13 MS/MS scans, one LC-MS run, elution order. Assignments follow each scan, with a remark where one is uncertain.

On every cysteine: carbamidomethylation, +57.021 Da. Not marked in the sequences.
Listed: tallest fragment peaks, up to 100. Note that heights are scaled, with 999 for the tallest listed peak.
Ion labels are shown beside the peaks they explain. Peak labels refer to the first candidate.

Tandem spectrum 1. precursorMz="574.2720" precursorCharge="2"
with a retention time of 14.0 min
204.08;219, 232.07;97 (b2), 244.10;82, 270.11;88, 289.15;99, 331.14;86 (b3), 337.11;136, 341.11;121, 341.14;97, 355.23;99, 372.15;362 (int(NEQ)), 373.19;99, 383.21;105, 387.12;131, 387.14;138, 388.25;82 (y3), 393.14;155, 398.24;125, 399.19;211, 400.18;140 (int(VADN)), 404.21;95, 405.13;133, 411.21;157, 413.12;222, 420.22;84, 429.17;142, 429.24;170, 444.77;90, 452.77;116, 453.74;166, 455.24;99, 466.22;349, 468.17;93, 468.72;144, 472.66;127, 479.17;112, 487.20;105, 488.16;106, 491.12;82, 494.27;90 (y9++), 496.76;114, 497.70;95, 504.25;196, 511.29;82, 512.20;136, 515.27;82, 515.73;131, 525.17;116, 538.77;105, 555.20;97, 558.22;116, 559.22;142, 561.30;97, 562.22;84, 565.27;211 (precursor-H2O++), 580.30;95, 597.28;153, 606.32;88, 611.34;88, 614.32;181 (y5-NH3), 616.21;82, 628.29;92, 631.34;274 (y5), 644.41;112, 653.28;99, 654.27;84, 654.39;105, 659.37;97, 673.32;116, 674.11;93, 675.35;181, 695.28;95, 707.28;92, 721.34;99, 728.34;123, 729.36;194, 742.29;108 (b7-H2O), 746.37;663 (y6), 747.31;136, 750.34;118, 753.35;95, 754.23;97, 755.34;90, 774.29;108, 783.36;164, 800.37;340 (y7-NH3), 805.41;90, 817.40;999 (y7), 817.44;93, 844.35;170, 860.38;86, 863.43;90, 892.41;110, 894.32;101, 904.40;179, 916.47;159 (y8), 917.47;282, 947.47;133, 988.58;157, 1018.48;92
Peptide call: CAVADNEQIK
Reliability: 99%
Runners-up: -
Modifications: only the fixed ones | Precursor error: -3.9 ppm | Backbone bonds with an ion: 6 of 9 | Stretches of unproven order: N6-E7, Q8-K10

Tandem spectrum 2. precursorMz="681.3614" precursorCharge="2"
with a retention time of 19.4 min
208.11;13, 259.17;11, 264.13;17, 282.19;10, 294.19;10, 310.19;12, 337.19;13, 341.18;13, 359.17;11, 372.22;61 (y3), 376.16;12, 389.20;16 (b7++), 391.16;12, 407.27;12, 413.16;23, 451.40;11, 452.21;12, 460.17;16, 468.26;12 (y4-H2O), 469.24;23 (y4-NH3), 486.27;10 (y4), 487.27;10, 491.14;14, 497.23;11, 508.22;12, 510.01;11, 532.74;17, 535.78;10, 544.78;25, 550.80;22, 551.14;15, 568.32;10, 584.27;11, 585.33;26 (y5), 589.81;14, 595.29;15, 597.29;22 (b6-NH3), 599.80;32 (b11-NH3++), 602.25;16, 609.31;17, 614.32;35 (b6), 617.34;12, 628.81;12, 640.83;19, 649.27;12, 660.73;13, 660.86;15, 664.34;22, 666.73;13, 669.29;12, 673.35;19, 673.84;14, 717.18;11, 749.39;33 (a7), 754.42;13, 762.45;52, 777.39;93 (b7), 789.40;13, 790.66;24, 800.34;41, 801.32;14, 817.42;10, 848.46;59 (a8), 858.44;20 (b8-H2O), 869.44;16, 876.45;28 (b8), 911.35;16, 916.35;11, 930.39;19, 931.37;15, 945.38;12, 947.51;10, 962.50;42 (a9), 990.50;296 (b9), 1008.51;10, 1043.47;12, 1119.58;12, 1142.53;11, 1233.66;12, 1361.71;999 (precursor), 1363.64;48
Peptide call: RGIESAYVNPQK
Reliability: 90%
Runners-up: -
Modifications: none | Precursor error: -1.2 ppm | Backbone bonds with an ion: 4 of 11 | Stretches of unproven order: R1-A6, P10-K12

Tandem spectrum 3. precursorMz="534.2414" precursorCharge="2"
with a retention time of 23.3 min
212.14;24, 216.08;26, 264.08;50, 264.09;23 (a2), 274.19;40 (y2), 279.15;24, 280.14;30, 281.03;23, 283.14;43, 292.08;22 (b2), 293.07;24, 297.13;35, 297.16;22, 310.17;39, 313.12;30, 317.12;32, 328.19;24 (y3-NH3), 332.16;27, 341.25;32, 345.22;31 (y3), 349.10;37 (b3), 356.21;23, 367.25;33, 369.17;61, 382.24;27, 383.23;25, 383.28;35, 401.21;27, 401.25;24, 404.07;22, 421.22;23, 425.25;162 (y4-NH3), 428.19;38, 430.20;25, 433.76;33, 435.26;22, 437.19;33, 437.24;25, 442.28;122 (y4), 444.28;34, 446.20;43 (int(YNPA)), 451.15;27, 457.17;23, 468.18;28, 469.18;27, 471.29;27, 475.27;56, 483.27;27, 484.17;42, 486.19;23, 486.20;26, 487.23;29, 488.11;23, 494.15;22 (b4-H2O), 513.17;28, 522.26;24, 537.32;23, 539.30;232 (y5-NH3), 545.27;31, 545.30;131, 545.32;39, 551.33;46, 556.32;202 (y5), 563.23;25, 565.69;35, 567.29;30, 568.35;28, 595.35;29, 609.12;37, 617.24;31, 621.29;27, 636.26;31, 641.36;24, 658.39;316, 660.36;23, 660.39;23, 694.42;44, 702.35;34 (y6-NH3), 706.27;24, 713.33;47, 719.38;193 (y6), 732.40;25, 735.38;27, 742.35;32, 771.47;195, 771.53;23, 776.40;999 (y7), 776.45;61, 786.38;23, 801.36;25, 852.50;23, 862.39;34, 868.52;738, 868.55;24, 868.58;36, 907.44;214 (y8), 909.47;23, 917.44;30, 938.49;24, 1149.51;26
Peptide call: CMGYNPAVR
Reliability: 99%
Runners-up: -
Modifications: only the fixed ones | Precursor error: -0.5 ppm | Backbone bonds with an ion: 7 of 8 | Stretches of unproven order: V8-R9

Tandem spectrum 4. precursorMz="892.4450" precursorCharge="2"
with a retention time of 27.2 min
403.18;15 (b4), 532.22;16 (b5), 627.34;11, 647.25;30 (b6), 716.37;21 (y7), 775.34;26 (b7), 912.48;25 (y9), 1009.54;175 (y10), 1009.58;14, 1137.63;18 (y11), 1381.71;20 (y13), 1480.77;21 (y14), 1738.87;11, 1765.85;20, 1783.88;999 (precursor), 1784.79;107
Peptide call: TSDVEDKPPVAVAGQDR
Reliability: 90%
Runners-up: -
Modifications: none | Precursor error: +0.4 ppm | Backbone bonds with an ion: 7 of 16 | Stretches of unproven order: T1-D3, P9-V10, A11-R17

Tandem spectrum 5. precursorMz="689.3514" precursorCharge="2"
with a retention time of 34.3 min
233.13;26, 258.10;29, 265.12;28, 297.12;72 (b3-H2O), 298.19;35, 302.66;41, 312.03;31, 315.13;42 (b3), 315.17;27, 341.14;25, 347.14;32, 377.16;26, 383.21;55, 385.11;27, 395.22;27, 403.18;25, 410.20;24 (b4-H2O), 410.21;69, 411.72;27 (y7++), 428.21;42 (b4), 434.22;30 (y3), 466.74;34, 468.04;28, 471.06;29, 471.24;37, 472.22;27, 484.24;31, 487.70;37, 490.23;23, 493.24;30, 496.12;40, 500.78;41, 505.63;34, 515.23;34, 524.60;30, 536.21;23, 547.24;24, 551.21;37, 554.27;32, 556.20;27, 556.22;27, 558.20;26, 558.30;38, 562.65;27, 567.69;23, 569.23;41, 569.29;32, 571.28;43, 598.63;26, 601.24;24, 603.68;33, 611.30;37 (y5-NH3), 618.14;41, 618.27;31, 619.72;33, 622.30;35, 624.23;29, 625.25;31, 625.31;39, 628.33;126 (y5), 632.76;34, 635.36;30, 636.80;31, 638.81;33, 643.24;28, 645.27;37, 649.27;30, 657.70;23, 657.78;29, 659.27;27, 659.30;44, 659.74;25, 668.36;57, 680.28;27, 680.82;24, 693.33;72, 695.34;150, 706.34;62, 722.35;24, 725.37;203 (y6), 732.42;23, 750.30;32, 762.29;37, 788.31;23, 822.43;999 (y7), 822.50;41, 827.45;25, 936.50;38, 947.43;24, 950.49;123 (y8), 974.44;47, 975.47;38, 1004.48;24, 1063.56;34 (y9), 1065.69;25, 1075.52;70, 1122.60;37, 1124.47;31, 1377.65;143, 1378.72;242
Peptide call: EQGLQPPPPVCR
Reliability: 99%
Runners-up: -
Modifications: only the fixed ones | Precursor error: +0.9 ppm | Backbone bonds with an ion: 6 of 11 | Stretches of unproven order: E1-G3, V10-R12

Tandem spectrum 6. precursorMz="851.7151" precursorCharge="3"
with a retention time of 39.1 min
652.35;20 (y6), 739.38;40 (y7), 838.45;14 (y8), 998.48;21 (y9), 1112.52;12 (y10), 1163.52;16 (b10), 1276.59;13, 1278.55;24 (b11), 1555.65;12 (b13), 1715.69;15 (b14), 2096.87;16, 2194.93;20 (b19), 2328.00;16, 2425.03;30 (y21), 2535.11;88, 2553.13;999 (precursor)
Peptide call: KPQYSDDDTLDYNCVSGHVSPR
Reliability: 90%
Runners-up: -
Modifications: only the fixed ones | Precursor error: -0.1 ppm | Backbone bonds with an ion: 9 of 21 | Stretches of unproven order: P2-L10, G17-V19, S20-R22

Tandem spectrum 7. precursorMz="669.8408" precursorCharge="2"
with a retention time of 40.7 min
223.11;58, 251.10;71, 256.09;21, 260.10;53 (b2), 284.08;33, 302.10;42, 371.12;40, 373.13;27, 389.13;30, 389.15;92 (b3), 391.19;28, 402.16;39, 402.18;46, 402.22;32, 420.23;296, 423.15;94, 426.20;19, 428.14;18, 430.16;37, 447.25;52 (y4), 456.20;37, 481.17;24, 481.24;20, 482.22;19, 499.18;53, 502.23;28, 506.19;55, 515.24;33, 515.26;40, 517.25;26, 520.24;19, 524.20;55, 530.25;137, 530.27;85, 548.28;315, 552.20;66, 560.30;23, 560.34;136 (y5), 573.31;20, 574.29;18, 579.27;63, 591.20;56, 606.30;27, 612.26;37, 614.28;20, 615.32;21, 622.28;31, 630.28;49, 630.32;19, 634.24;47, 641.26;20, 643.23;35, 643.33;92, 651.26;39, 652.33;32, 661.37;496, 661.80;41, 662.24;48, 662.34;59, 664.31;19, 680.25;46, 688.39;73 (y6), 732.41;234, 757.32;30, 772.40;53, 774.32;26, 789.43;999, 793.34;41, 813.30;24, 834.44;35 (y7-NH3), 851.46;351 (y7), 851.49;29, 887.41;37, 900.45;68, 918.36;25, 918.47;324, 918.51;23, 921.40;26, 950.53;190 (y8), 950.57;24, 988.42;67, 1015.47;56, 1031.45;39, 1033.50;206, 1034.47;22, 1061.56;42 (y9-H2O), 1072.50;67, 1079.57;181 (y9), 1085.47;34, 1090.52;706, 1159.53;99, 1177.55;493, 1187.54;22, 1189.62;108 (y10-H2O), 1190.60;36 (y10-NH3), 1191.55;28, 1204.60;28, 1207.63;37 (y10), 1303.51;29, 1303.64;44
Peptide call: MQEVYQLNSVK
Reliability: 99%
Runners-up: -
Modifications: none | Precursor error: +1.6 ppm | Backbone bonds with an ion: 7 of 10 | Stretches of unproven order: N8-K11
Probable co-eluting peptide: YSGDEGALQCLK [z=2] - b2 251.10, y3 420.23, b4 423.15, y4 548.28, y5 661.37, b7 680.25, y6 732.41, y7 789.43, b8 793.34, y8 918.47, b9 921.40, y9 1033.50, y10 1090.52, y11 1177.55

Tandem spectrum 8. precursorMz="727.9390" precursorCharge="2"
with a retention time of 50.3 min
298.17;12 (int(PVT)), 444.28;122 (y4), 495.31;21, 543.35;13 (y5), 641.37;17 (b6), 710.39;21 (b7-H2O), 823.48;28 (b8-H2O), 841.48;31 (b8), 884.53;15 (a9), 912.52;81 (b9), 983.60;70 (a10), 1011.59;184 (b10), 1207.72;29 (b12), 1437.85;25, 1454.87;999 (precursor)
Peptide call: RGQSLVSLAVPVTK
Reliability: 90%
Runners-up: -
Modifications: none | Precursor error: +1.2 ppm | Backbone bonds with an ion: 5 of 13 | Stretches of unproven order: R1-V6, S7-L8, P11-V12, T13-K14

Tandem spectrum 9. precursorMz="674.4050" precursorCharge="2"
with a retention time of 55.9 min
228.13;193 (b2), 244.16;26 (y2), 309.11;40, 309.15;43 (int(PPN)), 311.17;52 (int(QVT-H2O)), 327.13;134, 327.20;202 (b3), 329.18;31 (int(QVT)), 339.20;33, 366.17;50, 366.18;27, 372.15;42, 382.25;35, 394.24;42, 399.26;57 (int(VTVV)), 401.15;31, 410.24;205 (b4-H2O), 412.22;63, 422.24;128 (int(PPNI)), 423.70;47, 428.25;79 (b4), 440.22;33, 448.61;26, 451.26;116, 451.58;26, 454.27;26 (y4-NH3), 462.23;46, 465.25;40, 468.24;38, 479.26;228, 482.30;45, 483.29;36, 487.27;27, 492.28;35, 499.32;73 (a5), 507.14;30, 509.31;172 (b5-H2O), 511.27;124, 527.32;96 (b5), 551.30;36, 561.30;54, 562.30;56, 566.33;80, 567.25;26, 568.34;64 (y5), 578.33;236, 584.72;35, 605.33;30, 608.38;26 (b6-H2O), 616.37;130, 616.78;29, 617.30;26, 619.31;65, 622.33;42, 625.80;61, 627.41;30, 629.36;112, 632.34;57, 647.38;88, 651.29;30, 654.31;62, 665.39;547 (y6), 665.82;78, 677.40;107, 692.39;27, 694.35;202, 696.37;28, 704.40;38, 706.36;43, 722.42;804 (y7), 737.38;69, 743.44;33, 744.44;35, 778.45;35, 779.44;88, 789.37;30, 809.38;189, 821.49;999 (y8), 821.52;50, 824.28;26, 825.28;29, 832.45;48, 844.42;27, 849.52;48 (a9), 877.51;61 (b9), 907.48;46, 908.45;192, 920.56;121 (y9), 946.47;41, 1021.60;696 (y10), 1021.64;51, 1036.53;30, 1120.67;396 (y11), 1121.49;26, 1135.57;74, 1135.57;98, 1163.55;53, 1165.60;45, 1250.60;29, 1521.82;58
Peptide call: VQVTVVGPPNIPK
Reliability: 99%
Runners-up: -
Modifications: none | Precursor error: +2.4 ppm | Backbone bonds with an ion: 9 of 12 | Stretches of unproven order: V1-Q2, N10-I11, P12-K13

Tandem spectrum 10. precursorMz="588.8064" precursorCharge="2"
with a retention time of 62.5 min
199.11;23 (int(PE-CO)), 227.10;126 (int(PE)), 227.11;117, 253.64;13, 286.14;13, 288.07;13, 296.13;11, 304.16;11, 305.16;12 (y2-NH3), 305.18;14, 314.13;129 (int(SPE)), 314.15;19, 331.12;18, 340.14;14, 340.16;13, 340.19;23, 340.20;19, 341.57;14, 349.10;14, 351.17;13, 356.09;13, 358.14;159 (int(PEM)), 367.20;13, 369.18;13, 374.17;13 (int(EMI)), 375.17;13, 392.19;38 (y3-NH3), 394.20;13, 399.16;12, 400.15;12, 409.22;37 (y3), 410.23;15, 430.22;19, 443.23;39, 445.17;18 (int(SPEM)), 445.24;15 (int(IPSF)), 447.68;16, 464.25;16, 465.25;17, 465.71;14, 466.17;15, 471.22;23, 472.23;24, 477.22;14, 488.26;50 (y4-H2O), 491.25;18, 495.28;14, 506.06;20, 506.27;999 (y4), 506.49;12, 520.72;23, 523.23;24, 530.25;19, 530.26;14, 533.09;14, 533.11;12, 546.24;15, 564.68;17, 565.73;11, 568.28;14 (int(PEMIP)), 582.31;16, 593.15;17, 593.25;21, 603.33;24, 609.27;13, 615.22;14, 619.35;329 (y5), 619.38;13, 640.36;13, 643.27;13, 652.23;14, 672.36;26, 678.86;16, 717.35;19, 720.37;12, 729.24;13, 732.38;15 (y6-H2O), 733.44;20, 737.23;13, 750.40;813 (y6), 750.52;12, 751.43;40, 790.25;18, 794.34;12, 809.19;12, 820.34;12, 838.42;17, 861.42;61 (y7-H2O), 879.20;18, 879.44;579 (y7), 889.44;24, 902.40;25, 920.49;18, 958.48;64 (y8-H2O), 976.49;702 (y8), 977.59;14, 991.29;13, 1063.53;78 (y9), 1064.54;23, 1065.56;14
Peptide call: ISPEMIPSFR
Reliability: 99%
Runners-up: -
Modifications: none | Precursor error: -2.2 ppm | Backbone bonds with an ion: 7 of 9 | Stretches of unproven order: S8-R10

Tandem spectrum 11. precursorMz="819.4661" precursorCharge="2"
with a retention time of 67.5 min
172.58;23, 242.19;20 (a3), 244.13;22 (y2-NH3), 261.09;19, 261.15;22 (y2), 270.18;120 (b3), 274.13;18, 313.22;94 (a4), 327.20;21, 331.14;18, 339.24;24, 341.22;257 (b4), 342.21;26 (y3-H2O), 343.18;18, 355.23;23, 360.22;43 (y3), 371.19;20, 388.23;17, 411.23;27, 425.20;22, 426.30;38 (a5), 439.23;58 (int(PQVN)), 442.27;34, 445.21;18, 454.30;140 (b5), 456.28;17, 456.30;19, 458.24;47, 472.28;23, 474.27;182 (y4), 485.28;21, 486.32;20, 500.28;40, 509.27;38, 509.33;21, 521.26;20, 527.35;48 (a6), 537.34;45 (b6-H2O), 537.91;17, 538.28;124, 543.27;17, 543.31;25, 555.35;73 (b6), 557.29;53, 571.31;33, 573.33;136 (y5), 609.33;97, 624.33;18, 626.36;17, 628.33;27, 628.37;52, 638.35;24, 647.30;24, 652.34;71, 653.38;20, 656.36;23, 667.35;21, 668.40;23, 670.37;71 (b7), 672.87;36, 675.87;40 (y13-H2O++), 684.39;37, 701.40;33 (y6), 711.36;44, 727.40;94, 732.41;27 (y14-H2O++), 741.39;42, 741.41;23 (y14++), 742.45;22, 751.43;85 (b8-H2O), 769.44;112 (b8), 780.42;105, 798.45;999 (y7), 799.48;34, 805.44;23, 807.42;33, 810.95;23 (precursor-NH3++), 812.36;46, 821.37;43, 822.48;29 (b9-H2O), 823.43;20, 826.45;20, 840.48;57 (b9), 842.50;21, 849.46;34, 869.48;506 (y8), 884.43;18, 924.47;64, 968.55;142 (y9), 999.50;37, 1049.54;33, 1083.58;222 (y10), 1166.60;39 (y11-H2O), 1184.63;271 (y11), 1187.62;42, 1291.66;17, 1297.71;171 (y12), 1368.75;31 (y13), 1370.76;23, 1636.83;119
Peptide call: GVIALTDVAPQVNVNK
Reliability: 99%
Runners-up: -
Modifications: none | Precursor error: +1.7 ppm | Backbone bonds with an ion: 13 of 15 | Stretches of unproven order: G1-V2, N15-K16

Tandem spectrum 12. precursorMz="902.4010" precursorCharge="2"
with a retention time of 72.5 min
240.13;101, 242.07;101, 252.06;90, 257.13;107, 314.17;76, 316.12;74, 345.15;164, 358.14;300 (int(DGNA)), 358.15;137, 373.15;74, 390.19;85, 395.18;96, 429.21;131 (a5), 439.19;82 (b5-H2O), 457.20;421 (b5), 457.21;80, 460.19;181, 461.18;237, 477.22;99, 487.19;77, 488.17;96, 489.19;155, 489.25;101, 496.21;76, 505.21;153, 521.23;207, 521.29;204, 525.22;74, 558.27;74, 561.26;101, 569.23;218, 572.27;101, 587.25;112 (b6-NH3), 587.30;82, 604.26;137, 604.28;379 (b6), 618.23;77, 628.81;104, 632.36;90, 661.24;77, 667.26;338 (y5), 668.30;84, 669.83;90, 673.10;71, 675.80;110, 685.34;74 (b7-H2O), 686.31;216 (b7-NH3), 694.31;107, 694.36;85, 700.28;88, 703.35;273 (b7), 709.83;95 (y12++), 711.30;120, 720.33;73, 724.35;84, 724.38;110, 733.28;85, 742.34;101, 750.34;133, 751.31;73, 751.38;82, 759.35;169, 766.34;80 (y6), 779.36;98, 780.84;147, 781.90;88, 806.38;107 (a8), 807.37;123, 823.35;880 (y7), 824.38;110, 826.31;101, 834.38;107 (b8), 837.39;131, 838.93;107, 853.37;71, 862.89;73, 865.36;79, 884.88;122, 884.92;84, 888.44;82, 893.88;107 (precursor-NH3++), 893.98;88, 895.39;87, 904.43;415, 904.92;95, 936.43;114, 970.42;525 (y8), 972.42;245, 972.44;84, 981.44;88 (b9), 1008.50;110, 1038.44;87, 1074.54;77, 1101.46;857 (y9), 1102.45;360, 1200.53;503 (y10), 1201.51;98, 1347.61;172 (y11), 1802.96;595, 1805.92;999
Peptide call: VDGNAFVMFGVM(ox)EDEK
Reliability: 99%
Runners-up: -
Modifications: oxidation on M12 | Precursor error: +1.1 ppm | Backbone bonds with an ion: 8 of 15 | Stretches of unproven order: V1-N4, M12-K16

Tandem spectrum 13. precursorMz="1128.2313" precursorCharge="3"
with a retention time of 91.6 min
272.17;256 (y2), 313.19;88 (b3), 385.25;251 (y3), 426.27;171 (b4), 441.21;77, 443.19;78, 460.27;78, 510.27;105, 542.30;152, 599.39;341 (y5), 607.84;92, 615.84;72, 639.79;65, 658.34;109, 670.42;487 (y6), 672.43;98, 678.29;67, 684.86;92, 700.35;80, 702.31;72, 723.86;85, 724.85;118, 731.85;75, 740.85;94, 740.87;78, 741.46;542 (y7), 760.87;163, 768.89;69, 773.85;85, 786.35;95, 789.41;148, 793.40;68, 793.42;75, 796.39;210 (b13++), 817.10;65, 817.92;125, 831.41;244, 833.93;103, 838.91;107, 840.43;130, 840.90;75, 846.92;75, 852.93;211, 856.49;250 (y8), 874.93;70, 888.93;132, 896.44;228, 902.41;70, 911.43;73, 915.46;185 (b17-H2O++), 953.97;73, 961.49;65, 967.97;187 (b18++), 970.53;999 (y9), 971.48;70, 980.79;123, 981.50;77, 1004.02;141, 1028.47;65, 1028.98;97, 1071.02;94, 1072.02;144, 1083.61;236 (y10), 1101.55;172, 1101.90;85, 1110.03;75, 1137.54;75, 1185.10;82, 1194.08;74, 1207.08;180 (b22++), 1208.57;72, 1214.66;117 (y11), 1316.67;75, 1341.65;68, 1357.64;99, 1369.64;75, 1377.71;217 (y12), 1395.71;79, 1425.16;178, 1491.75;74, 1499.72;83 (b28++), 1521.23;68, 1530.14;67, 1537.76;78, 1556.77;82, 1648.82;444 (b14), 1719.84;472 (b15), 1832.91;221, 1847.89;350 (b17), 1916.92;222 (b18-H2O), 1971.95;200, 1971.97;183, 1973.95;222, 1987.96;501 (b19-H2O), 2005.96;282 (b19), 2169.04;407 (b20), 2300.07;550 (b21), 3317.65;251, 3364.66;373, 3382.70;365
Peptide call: ALQLDYYH(ox)TPLM(ox)IGAAGSAYMINDAATILPR
Reliability: 70%
Runners-up: ALQLDYYHTP(ox)LM(ox)IGAAGSAYMINDAATILPR [25%]
The doubt is over which residue is modified.

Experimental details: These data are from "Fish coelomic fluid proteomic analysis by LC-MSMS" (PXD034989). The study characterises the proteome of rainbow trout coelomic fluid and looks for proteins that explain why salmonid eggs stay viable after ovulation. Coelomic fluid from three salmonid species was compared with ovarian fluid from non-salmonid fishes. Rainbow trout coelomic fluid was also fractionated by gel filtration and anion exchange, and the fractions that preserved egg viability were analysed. Digestion was done with trypsin. The mass spectrometer was timsTOF Pro.